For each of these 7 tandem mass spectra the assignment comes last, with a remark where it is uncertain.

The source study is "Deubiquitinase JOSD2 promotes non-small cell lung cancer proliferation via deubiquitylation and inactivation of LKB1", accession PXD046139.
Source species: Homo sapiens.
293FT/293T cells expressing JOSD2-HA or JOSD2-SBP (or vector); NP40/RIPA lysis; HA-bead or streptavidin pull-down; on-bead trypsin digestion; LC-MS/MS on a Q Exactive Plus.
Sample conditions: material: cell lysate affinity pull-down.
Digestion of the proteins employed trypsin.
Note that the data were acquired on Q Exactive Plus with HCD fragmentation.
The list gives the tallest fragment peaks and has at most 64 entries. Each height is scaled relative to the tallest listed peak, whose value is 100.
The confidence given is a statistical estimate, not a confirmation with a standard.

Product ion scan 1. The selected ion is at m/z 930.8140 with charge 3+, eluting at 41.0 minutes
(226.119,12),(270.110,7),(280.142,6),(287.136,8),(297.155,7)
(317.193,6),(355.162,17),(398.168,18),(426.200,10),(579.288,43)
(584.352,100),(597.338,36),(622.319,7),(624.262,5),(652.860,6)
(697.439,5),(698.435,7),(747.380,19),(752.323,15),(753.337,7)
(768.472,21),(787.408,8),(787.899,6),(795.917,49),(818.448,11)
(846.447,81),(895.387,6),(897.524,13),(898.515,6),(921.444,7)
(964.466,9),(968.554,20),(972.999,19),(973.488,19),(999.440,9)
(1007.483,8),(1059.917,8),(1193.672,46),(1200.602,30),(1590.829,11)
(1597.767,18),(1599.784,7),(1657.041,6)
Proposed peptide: AHAVAEPAVPAGEPGDQPQAEAIPGLAAR
Chance of being right: 0.90
Mods: none
Calculated monoisotopic mass: 2789.4097 Da
Backbone bonds with an ion: 12 of 28
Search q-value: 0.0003
Interpreted peaks:
internal QP 226.119
internal PGD 270.110
b3 280.142
internal PQA 297.155
y3 317.193
internal PAGE 355.162
internal PGDQ 398.168
internal PQAE 426.200
b6 579.288
y6 584.352
y12++ 597.338
y13-NH3++ 652.860
y7 697.439
b8 747.380
y8 768.472
y16-NH3++ 787.408
y16++ 795.917
a9 818.448
b9 846.447
y9 897.524
y10 968.554
y20++ 972.999
y12 1193.672
b13 1200.602
y16 1590.829
b17 1597.767

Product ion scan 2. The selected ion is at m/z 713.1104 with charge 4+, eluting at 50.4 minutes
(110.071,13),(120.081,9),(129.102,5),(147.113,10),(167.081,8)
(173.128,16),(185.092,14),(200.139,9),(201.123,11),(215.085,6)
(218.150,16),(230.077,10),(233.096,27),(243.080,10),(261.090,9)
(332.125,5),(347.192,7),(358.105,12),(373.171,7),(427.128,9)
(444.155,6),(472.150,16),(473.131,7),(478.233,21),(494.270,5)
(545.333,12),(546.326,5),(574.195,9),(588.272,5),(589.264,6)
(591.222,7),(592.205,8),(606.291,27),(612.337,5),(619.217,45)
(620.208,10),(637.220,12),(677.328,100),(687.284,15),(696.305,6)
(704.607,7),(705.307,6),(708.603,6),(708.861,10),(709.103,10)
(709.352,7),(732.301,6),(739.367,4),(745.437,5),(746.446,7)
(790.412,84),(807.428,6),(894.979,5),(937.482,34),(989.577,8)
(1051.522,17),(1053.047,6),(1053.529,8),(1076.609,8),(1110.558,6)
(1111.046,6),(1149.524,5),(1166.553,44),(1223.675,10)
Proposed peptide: HGQLGHN[+0.9840]STQNELRPC[+57.0215]LVAELVGYR
Chance of being right: 0.35
Interpreted peaks:
H immonium 110.071
b7++ 373.171
y4 494.270
b11++ 588.272
precursor-H2O++++ 708.603
precursor-NH3++++ 708.861
y7-NH3 790.412
y7 807.428
y15++ 894.979
y18++ 1053.047
y19++ 1110.558

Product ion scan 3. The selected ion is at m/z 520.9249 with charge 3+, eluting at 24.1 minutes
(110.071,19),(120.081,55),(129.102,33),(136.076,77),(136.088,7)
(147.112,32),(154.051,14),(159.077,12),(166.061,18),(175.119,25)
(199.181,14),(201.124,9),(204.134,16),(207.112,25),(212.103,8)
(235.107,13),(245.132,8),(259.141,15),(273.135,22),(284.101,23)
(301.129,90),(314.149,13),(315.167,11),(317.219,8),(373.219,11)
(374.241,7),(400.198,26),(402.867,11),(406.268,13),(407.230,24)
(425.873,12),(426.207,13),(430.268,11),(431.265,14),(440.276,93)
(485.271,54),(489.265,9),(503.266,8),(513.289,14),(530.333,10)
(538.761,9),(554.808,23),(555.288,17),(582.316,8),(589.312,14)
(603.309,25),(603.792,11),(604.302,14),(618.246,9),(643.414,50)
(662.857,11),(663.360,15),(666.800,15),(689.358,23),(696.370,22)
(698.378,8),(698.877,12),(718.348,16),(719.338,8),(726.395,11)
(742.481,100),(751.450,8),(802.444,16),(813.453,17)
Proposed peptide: KGEGLPNFDNN[+0.9840]NIK
Chance of being right: 0.90
Close rivals: KGEGLPNFDN[+0.9840]NNIK - 0.05
The peaks do not settle the modification site.
Mods: deamidation on N11
Calculated monoisotopic mass: 1559.7580 Da
Backbone bonds with an ion: 9 of 13
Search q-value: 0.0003
Interpreted peaks for the first candidate:
F immonium 120.081
y1-H2O 129.102
y1 147.112
b3 315.167
y3 374.241
b5 485.271
y4 489.265
y9++ 538.761
b6 582.316
y5 603.309
b7 696.370
y6 718.348

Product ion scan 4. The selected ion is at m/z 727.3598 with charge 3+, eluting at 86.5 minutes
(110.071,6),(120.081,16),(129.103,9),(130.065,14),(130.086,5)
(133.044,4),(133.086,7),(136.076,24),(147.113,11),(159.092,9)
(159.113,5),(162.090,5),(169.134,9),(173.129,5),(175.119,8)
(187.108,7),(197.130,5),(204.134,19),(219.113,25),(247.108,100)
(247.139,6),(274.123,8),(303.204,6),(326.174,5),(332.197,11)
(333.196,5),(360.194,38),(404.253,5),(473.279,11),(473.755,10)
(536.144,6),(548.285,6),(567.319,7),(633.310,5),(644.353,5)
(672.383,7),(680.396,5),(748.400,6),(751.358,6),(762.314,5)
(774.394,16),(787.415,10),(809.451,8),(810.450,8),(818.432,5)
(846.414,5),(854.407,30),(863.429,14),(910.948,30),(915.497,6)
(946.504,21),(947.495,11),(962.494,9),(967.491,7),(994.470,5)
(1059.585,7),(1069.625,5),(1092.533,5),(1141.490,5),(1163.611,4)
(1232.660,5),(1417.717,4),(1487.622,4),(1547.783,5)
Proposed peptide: [+26.0157]-YGIIC[+57.0215]MEDLIHEIYTVGK
Chance of being right: 0.85
Mods: an acetaldehyde adduct on the N-terminus and carbamidomethylation on C5
Calculated monoisotopic mass: 2179.0693 Da
Backbone bonds with an ion: 14 of 17
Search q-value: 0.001
Interpreted peaks:
H immonium 110.071
y1-H2O 129.103
y1-NH3 130.086
C(cam) immonium 133.044
Y immonium 136.076
y1 147.113
a1 162.090
y2-NH3 187.108
y2 204.134
a2 219.113
b2 247.108
internal IC[+57.0215] 274.123
y3 303.204
a3 332.197
b3 360.194
y4 404.253
b4 473.279
y8++ 473.755
y5 567.319
b5 633.310
y11++ 644.353
y6 680.396
y13++ 774.394
y7 809.451
y7 isotope 810.450
y14++ 854.407
y15++ 910.948
y8 946.504
y16++ 967.491
y9 1059.585
y13 1547.783

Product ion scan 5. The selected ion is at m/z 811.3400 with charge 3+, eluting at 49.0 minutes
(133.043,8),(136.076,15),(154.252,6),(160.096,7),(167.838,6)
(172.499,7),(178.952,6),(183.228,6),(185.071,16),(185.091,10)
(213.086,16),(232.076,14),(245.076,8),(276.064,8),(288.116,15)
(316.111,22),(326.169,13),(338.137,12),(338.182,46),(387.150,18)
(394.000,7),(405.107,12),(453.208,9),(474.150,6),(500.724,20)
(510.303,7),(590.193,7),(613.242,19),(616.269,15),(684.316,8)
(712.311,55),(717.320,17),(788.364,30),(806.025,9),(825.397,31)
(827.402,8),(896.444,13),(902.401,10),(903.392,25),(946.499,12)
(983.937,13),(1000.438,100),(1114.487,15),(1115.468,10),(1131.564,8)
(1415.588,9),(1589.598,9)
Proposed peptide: WM[+15.9949]APEVIAC[+57.0215]DENPDATYDYR
Chance of being right: 0.85
Mods: oxidation on M2 and carbamidomethylation on C9
Calculated monoisotopic mass: 2431.0097 Da
Backbone bonds with an ion: 9 of 19
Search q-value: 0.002
Specificity: one end was not made by the enzyme
Interpreted peaks:
C(cam) immonium 133.043
Y immonium 136.076
internal PD-CO 185.091
internal PD 213.086
internal AC[+57.0215] 232.076
internal DE 245.076
internal C[+57.0215]D 276.064
b2-H2O 316.111
internal PEV 326.169
y2 338.182
b3-H2O 387.150
internal C[+57.0215]DE 405.107
y3 453.208
y8++ 500.724
b5-H2O 613.242
y4 616.269
b6-H2O 712.311
y5 717.320
y6 788.364
b7-H2O 825.397
b8-H2O 896.444
y7 903.392
y8 1000.438
y9 1114.487
b12-NH3 1415.588
y13 1589.598

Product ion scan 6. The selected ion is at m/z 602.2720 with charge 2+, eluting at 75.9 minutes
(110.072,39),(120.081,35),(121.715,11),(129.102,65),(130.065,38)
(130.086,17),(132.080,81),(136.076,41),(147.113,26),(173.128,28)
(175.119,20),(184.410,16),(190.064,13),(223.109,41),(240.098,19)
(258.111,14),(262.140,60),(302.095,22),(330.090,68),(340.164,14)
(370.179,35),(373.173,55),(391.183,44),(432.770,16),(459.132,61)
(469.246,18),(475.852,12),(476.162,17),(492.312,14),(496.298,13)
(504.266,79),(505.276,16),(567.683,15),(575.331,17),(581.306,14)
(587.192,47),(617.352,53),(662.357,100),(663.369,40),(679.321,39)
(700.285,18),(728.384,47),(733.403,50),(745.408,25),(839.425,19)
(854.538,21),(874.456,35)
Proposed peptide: C[+39.9949]WEQLLEDK
Chance of being right: 0.75
Interpreted peaks:
y1-H2O 129.102
y1-NH3 130.086
y1 147.113
internal EQ-H2O 240.098
internal EQ 258.111
y2 262.140
a2 302.095
b2 330.090
y3-H2O 373.173
y3 391.183
b3 459.132
y4 504.266
b4 587.192
y5 617.352
y6-NH3 728.384
y6 745.408
y7 874.456

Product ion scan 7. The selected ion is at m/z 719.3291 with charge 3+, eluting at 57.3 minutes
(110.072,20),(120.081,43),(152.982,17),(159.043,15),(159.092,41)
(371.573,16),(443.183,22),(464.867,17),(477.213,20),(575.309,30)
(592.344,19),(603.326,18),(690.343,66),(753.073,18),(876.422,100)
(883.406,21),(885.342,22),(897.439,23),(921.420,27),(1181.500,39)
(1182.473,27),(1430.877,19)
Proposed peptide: KAEQMFGEMEVWN[+0.9840]AISER
Chance of being right: 0.90
Mods: deamidation on N13
Calculated monoisotopic mass: 2154.9714 Da
Backbone bonds with an ion: 6 of 17
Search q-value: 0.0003
Interpreted peaks:
F immonium 120.081
W immonium 159.092
y5 575.309
y6 690.343
y7 876.422
b15++ 883.406
b8 921.420
b10 1181.500